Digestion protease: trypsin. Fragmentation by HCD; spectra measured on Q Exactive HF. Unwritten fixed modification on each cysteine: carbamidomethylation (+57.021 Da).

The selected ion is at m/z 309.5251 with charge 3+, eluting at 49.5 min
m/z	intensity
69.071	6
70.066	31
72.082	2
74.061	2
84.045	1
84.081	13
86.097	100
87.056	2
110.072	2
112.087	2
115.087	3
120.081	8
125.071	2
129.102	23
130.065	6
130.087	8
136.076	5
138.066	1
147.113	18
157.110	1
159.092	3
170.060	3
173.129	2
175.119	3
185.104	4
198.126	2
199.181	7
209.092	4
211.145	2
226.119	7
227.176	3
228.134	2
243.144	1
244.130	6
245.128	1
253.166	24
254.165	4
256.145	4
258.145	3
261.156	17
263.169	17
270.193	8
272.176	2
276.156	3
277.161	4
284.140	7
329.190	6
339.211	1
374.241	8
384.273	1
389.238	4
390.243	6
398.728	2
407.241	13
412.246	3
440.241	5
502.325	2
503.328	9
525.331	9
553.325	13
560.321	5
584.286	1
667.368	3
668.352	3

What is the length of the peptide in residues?
It contains 7 residues.

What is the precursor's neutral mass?
925.553 Da, from (m/z − 1.00728) × 3.

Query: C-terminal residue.
That is lysine (K).

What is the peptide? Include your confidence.
IRPWINK
P(correct): 99%

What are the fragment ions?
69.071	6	?
70.066	31	immonium P
72.082	2	?
74.061	2	y1^2+
84.045	1	?
84.081	13	immonium K-17
86.097	100	immonium L/I
87.056	2	immonium N
110.072	2	?
112.087	2	immonium R-17
115.087	3	?
120.081	8	?
125.071	2	?
129.102	23	y1-18
130.065	6	?
130.087	8	y1-17
136.076	5	?
138.066	1	?
147.113	18	y1
157.110	1	?
159.092	3	immonium W
170.060	3	?
173.129	2	?
175.119	3	b3-18^2+
185.104	4	?
198.126	2	?
199.181	7	?
209.092	4	?
211.145	2	?
226.119	7	?
227.176	3	?
228.134	2	internal-IN
243.144	1	y2-18
244.130	6	y2-17
245.128	1	?
253.166	24	b2-17
254.165	4	?
256.145	4	internal-PW-28
258.145	3	?
261.156	17	y2
263.169	17	?
270.193	8	b2
272.176	2	?
276.156	3	?
277.161	4	?
284.140	7	internal-PW
329.190	6	y5^2+
339.211	1	?
374.241	8	y3
384.273	1	?
389.238	4	?
390.243	6	?
398.728	2	y6-17^2+
407.241	13	y6^2+
412.246	3	?
440.241	5	internal-RPW
502.325	2	?
503.328	9	?
525.331	9	a4
553.325	13	b4
560.321	5	y4
584.286	1	?
667.368	3	?
668.352	3	?

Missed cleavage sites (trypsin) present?
Zero missed sites.

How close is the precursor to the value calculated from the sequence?
The mass error is +4.0 ppm, as the calculated m/z is 309.5239.

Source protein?
RNA-binding protein 25 (RBM25, P49756), residues 771 to 777.